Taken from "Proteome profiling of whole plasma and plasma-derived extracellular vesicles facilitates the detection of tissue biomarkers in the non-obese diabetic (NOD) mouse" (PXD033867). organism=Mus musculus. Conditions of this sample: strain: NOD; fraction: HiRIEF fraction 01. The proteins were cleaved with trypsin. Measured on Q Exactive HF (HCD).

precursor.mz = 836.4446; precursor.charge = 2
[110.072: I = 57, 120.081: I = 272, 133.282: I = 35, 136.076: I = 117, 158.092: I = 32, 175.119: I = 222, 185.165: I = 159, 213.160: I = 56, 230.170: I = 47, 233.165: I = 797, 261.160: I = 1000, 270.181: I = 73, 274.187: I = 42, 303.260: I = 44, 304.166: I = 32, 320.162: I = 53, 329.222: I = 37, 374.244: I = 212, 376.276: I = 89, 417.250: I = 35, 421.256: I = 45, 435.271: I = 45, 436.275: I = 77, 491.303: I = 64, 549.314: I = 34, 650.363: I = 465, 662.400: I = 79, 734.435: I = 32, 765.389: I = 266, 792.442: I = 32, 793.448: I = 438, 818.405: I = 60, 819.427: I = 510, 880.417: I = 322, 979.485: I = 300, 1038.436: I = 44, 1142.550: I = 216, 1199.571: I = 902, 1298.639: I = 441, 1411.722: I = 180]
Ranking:
1) FIIVGYVDDTQFVR | 0.99
PTMs: none | Chemical formula: C79H118N18O22 | Bonds covered: 12 of 13 | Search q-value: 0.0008 | Measured neutral mass: 1670.875 Da | Stretches of unproven order: F1-I2
Matched peaks:
[110.072: I = 57 unknown, 120.081: I = 272 imm(F), 133.282: I = 35 unknown, 136.076: I = 117 imm(Y), 158.092: I = 32 y1-NH3, 175.119: I = 222 y1, 185.165: I = 159 internal IV-CO, 213.160: I = 56 internal IV, 230.170: I = 47 unknown, 233.165: I = 797 a2, 261.160: I = 1000 b2, 270.181: I = 73 internal IVG, 274.187: I = 42 y2, 303.260: I = 44 unknown, 304.166: I = 32 unknown, 320.162: I = 53 internal VGY, 329.222: I = 37 unknown, 374.244: I = 212 b3, 376.276: I = 89 unknown, 417.250: I = 35 unknown, 421.256: I = 45 y3, 435.271: I = 45 unknown, 436.275: I = 77 unknown, 491.303: I = 64 unknown, 549.314: I = 34 y4, 650.363: I = 465 y5, 662.400: I = 79 unknown, 734.435: I = 32 unknown, 765.389: I = 266 y6, 792.442: I = 32 unknown, 793.448: I = 438 unknown, 818.405: I = 60 unknown, 819.427: I = 510 unknown, 880.417: I = 322 y7, 979.485: I = 300 y8, 1038.436: I = 44 unknown, 1142.550: I = 216 y9, 1199.571: I = 902 y10, 1298.639: I = 441 y11, 1411.722: I = 180 y12]